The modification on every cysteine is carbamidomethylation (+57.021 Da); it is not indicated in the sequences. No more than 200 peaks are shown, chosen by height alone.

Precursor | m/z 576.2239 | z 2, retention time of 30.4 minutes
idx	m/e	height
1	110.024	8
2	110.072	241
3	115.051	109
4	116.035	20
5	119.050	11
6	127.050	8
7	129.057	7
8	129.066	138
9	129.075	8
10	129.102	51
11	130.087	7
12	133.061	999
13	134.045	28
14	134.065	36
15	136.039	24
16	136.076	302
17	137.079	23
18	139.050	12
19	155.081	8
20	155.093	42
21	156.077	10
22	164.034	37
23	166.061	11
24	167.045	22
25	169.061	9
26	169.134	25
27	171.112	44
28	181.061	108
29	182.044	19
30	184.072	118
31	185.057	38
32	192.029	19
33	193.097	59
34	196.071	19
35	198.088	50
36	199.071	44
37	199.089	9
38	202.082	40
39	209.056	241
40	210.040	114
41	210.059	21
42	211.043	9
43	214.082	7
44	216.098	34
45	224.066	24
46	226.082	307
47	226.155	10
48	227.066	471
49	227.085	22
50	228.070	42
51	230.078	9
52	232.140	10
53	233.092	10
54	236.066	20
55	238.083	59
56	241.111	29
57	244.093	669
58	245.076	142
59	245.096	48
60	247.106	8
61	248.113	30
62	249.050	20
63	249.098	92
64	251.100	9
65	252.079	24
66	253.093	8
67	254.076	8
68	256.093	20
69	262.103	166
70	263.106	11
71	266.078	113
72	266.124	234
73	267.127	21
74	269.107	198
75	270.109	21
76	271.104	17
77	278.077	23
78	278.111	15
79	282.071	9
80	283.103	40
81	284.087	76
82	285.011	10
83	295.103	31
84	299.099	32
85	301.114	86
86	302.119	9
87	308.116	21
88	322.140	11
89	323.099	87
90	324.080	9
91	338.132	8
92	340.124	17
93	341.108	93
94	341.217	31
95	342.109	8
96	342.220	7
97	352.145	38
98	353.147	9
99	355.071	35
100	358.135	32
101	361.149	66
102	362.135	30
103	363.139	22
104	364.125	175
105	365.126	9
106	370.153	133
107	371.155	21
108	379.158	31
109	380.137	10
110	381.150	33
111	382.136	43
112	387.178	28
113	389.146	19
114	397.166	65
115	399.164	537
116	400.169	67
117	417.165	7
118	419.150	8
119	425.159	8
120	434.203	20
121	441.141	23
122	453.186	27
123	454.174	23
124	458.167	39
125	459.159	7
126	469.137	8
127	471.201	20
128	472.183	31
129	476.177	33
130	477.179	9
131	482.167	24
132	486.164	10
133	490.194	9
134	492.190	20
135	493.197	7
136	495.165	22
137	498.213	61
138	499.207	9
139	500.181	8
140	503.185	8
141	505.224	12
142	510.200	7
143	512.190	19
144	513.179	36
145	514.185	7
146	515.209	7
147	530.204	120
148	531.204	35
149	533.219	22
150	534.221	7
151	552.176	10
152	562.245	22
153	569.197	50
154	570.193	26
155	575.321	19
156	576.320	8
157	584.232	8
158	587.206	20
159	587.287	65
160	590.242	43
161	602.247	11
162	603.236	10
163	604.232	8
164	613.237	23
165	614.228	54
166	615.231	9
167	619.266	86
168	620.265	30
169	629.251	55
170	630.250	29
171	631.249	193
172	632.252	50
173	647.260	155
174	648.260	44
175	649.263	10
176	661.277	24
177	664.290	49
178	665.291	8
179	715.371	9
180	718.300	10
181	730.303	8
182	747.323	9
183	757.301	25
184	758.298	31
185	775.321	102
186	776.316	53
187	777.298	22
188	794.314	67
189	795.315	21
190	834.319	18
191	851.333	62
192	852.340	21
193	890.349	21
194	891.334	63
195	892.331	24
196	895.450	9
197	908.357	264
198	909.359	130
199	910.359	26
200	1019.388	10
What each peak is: 110.07 imm. H, 115.05 int(GG), 116.04 y1-H2O, 134.05 y1, 136.08 imm. Y, 137.08 imm. Y 13C, 216.10 a2, 226.08 b2-H2O, 227.07 b2-NH3, 227.09 b2-H2O 13C, 228.07 b2-NH3 13C, 241.11 int(MH-CO), 244.09 b2, 245.08 y2-NH3, 245.10 b2 13C, 262.10 y2, 263.11 y2 13C, 266.12 int(HQ), 267.13 int(HQ) 13C, 269.11 int(MH), 270.11 int(MH) 13C, 283.10 b3-H2O, 284.09 b3-NH3, 301.11 b3, 302.12 b3 13C, 322.14 int(GYT), 340.12 b4-H2O, 341.11 b4-NH3, 342.11 b4-NH3 13C, 352.15 int(TMH-H2O), 353.15 int(TMH-H2O) 13C, 358.14 b4, 370.15 int(TMH), 371.16 int(TMH) 13C, 379.16 int(GGYT), 381.15 y3-H2O, 382.14 y3-NH3, 389.15 y6-NH3++, 397.17 int(MHQ), 399.16 y3, 400.17 y3 13C, 417.17 y7-H2O++, 498.21 int(TMHQ), 503.19 b5-H2O, 510.20 y9-NH3++, 512.19 y4-H2O, 513.18 y4-NH3, 514.19 y4-NH3 13C, 530.20 y4, 531.20 y4 13C, 533.22 int(YTMH), 534.22 int(YTMH) 13C, 604.23 b6-H2O, 613.24 y5-H2O, 614.23 y5-NH3, 615.23 y5-NH3 13C, 631.25 y5, 632.25 y5 13C, 794.31 y6, 795.32 y6 13C, 851.33 y7, 852.34 y7 13C, 890.35 b8, 891.33 y8-NH3, 892.33 y8-NH3 13C, 908.36 y8, 909.36 y8 13C, 910.36 y8 13C2, 1019.39 y9-NH3
Likeliest peptide: DQGGYTMHQD
ID confidence: very strong, 99%
Other candidates: none in contention
PTMs: none
Monoisotopic mass: 1150.4349 Da
Protein: Microtubule-associated protein tau (MAPT, P10636)
Protein's organism: Homo sapiens
Neutral mass: 1150.433 Da
Residues the ladder does not order: D1-Q2

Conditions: The sample was taken from Homo sapiens. Fragmentation mode: HCD.